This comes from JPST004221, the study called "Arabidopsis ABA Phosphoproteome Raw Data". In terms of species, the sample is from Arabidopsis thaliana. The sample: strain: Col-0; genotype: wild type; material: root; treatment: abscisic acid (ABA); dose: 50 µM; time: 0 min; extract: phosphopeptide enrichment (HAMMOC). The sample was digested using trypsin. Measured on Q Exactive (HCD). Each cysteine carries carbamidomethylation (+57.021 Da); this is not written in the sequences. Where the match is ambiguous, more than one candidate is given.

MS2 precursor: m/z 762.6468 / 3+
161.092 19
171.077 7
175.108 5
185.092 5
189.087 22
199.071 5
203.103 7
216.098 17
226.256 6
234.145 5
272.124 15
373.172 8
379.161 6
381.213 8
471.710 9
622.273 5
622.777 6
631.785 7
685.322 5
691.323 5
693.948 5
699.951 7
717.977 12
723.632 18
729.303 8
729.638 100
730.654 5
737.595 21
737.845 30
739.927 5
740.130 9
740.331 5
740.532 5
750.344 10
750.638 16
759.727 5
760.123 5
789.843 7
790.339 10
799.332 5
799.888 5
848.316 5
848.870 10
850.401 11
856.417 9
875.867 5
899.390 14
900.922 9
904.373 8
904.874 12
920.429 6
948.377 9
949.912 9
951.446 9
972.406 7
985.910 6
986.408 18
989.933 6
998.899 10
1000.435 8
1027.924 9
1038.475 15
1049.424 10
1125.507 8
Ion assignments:
* 234.145 = y2
* 381.213 = y3
* 1038.475 = y9
* 1125.507 = y10
* 631.785 = y11^2
* 848.316 = y14^2
* 948.377 = y16^2
* 998.899 = y17^2
* 1049.424 = y18^2
* 699.951 = y18^3
* 189.087 = b2
* 622.777 = y11-H2O^2
* 799.332 = y14-H3PO4^2
* 848.870 = y15-H3PO4^2
* 899.390 = y16-H3PO4^2
* 949.912 = y17-H3PO4^2
* 1000.435 = y18-H3PO4^2
* 171.077 = b2-H2O
* 272.124 = b3-H2O
* 373.172 = b4-H2O
* 904.373 = b17-H3PO4^2
* 161.092 = a2
* 904.874 = b17-H3PO4^2 M+1
Sequence: STTTTVS[Phospho]S[Phospho]VHSPTTDQDFSK
ID confidence: moderate
Next best: STTTTVS[Phospho]SVHS[Phospho]PTTDQDFSK, very weak; STTTTVSS[Phospho]VHS[Phospho]PTTDQDFSK, very weak
The peaks do not settle the modification site.
Precursor neutral mass: 2284.919 Da